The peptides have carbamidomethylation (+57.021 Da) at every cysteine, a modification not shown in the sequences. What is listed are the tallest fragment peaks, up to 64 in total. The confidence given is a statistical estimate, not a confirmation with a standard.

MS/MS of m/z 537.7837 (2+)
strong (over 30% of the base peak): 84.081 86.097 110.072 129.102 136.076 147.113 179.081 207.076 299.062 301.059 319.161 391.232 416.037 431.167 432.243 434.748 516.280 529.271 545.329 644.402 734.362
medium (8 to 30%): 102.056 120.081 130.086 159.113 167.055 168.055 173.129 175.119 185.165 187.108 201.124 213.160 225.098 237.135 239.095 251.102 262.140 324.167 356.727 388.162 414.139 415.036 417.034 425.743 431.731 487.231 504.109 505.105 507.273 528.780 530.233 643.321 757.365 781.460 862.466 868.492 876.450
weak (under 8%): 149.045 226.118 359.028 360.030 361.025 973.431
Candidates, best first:
1. (+43.01)-YSHVILGDK: 0.99
Molecular formula: C48H75N13O15
Monoisotopic mass: 1073.5506 Da
Matched intensity: 60%
Backbone bonds with an ion: 8 of 8
Stretches of unproven order: none
Fragment ions: imm(K-NH3) 84.081; imm(L/I) 86.097; imm(H) 110.072; y1-H2O 129.102; y1-NH3 130.086; imm(Y) 136.076; y1 147.113; a1 179.081; internal-VI-CO 185.165; b1 207.076; internal-VI 213.160; internal-SH 225.098; internal-HV 237.135; y2 262.140; y3 319.161; internal-SHV 324.167; y7 2+ 391.232; y8-H2O 2+ 425.743; b3 431.167; y4 432.243; y8 2+ 434.748; prec-H2O 2+ 528.780; prec-NH3 2+ 529.271; b4 530.233; y5 545.329; b5 643.321; y6 644.402; y7 781.460; y8 868.492

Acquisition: Species sampled: Homo sapiens. Recorded for this sample: strain: U2OS; treatment: hydroxyurea; time: 24 h; extract: His10-SUMO-2 conjugate purification (denaturing). The protein sample was treated with trypsin for digestion. Precursors were fragmented using HCD.